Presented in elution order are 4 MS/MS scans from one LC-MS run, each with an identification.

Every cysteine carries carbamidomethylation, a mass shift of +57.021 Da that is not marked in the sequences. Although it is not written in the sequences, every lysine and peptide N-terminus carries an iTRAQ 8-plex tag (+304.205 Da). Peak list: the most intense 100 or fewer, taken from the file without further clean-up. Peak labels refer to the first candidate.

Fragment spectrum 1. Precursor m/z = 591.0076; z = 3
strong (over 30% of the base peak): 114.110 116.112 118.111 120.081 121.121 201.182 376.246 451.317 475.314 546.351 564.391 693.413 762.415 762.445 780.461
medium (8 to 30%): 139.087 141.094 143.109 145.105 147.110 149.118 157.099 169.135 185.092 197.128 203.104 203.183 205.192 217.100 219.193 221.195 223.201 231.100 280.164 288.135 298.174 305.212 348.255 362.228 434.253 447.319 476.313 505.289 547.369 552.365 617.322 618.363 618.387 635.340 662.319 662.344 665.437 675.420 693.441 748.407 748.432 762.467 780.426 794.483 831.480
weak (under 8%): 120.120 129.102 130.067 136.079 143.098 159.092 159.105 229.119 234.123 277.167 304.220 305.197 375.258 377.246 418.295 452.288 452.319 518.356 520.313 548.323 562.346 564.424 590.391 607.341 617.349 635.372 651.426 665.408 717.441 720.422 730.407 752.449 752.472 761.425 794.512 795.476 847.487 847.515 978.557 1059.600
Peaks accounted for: 451.32 [y1 +K]; 552.37 [y2 +T]; 651.43 [y3 +V]; 362.23 [b1 +G]; 548.32 [b2 +W]; 635.34 [b3 +S]; 748.43 [b4 +I]; 847.49 [b5 +V]; 617.32 [b3-H2O]; 730.41 [b4-H2O]; 520.31 [a2]; 607.34 [a3]; 159.09 [imm W]; 305.21 [tag ion]; 114.11 [tag reporter]; 116.11 [tag reporter]; 118.11 [tag reporter]; 120.12 [tag reporter]; 121.12 [tag reporter]; 452.32 [y1 M+1]
Peptide candidates: {"GWSIVASDVTK": "90%"}
Error: -7.2 ppm; Measured neutral mass: 1770.001 Da

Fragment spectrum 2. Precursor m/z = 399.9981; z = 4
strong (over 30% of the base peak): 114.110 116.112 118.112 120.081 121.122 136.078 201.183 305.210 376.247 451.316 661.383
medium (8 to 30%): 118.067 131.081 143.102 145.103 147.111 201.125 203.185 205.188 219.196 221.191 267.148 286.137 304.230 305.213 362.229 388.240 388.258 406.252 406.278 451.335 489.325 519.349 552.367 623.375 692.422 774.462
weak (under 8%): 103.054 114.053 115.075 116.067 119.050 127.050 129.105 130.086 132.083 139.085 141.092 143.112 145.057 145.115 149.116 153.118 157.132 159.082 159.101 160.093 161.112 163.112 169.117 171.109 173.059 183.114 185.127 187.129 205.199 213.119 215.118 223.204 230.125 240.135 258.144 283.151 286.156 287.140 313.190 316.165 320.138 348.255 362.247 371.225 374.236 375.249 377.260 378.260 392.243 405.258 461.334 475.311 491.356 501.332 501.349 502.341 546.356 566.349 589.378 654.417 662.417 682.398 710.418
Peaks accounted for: 451.32 [y1 +K]; 552.37 [y2 +T]; 710.42 [y4 +SA]; 376.25 [b1 +A]; 489.33 [b2 +L]; 546.36 [b3 +G]; 661.38 [b4 +D]; 774.46 [b5 +L]; 692.42 [y4-H2O]; 348.26 [a1]; 461.33 [a2]; 286.14 [internal LGD]; 305.21 [tag ion]; 114.11 [tag reporter]; 116.11 [tag reporter]; 118.11 [tag reporter]; 121.12 [tag reporter]; 287.14 [internal LGD M+1]
Peptide candidates: {"ALGDLISATK": "99%"}
Error: -4.7 ppm; Measured neutral mass: 1595.963 Da

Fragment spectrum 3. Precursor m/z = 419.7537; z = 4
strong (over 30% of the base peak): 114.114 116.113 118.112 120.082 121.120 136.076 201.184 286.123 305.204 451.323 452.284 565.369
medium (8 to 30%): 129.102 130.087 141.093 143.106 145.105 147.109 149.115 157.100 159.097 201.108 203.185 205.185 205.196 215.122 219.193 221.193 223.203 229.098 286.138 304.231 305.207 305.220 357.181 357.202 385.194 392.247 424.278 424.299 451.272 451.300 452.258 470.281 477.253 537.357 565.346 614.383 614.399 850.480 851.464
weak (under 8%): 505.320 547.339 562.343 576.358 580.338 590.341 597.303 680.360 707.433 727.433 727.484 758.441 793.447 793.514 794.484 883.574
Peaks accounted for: 451.32 [y1 +K]; 614.38 [y2 +Y]; 883.57 [y5 +GVL]; 452.28 [b1 +F]; 565.37 [b2 +L]; 793.45 [b4 +PM]; 850.48 [b5 +G]; 286.12 [internal PMG]; 385.19 [internal PMGV]; 136.08 [imm Y]; 114.11 [tag reporter]; 116.11 [tag reporter]; 118.11 [tag reporter]; 121.12 [tag reporter]
Peptide candidates: {"FLPMGVLYK": "99%"}
Error: -8.1 ppm; Measured neutral mass: 1674.986 Da

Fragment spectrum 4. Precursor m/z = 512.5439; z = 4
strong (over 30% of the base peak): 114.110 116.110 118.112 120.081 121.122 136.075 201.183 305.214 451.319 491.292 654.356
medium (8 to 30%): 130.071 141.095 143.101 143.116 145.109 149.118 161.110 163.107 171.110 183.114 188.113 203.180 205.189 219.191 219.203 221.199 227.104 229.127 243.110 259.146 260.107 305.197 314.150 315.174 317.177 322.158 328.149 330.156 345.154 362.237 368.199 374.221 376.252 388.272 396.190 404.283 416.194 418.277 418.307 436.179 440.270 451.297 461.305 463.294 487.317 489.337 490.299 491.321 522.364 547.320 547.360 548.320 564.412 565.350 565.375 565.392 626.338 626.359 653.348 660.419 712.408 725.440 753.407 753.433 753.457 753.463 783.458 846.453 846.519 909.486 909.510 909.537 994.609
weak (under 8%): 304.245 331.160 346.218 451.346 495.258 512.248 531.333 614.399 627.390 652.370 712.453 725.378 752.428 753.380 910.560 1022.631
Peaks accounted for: 451.32 [y1 +K]; 565.35 [y2 +N]; 783.46 [y4 +AF]; 491.29 [b1 +W]; 654.36 [b2 +Y]; 753.43 [b3 +V]; 909.51 [b5 +VG]; 463.29 [a1]; 626.36 [a2]; 725.44 [a3]; 243.11 [internal AGN]; 136.08 [imm Y]; 305.21 [tag ion]; 114.11 [tag reporter]; 116.11 [tag reporter]; 118.11 [tag reporter]; 121.12 [tag reporter]
Peptide candidates: {"WYVVGLAGNAFNK": "99%"}
Error: -2.3 ppm; Measured neutral mass: 2046.146 Da

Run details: The sample is from Felis catus. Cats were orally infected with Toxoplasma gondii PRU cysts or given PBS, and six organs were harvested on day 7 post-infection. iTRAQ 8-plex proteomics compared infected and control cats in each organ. The proteins were cleaved with trypsin. The spectra were recorded on TripleTOF 5600.